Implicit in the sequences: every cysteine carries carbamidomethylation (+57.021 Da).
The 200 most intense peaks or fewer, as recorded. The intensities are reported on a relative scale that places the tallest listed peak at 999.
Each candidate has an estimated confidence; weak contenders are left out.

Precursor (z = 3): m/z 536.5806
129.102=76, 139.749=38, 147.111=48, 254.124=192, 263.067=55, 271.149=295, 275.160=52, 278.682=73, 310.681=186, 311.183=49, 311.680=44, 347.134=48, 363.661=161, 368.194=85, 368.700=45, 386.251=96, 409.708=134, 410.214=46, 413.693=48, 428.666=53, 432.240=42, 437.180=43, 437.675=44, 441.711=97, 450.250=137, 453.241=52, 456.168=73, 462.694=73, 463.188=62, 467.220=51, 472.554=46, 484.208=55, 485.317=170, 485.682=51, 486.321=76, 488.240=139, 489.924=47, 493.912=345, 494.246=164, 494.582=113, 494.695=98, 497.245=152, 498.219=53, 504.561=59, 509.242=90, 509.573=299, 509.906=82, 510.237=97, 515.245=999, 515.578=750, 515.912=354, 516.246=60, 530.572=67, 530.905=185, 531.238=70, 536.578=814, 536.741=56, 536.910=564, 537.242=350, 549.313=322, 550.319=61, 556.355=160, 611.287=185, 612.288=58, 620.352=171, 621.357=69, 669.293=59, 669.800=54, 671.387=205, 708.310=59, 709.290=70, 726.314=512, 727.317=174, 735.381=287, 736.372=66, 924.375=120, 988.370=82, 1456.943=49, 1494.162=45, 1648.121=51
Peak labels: 147.111 -> y1, 450.250 -> y3, 549.313 -> y4, 275.160 -> y4(2+), 620.352 -> y5, 310.681 -> y5(2+), 735.381 -> y6, 368.194 -> y6(2+), 441.711 -> y7(2+), 669.293 -> y11(2+), 271.149 -> b2, 497.245 -> b4, 611.287 -> b5, 726.314 -> b6, 363.661 -> b6(2+), 437.180 -> b7(2+), 988.370 -> b8, 494.695 -> b8(2+), 129.102 -> y1-H2O, 386.251 -> y3-CH4SO, 432.240 -> y3-H2O, 485.317 -> y4-CH4SO, 556.355 -> y5-CH4SO, 278.682 -> y5-CH4SO(2+), 254.124 -> b2-NH3, 708.310 -> b6-H2O, 709.290 -> b6-NH3, 428.666 -> b7-NH3(2+), 924.375 -> b8-CH4SO, 485.682 -> b8-H2O(2+), 515.245 -> parent-CH4SO(3+), 530.572 -> parent-H2O(3+), 530.905 -> parent-NH3(3+), 536.578 -> parent(3+), 263.067 -> internal DM[+15.9949], 456.168 -> internal PEND, 311.183 -> y5(2+) M+1, 486.321 -> y4-CH4SO M+1, 515.578 -> parent-CH4SO(3+) M+1, 515.912 -> parent-CH4SO(3+) M+2, 516.246 -> parent-CH4SO(3+) M+3, 531.238 -> parent-NH3(3+) M+1, 536.910 -> parent(3+) M+1, 537.242 -> parent(3+) M+2, 550.319 -> y4 M+1, 612.288 -> b5 M+1, 621.357 -> y5 M+1, 669.800 -> y11(2+) M+1, 727.317 -> b6 M+1
Proposed sequence: NRPENDM[+15.9949]DAVM[+15.9949]RK (0.99)
Modifications: oxidation on M7 and oxidation on M11
Formula: C62H106N22O24S2
Theoretical neutral mass: 1606.7192 Da
Share of listed intensity explained: 77%
Backbone bonds with an ion: 9 of 12
From protein: Paired amphipathic helix protein sin-3 (sin-3, A5JYW9)
Location: 758-770
Observed mass: 1606.720 Da
Order not fixed by the main ion series: N1-R2, P3-E4, M11-R12

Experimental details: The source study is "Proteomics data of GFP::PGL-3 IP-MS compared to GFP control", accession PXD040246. Source species: Caenorhabditis elegans. Experimental condition: material: embryos; treatment: heat stress (26 °C); extract: GFP-Trap immunoprecipitation. Digestion: trypsin. These are HCD spectra acquired on Orbitrap Exploris 480.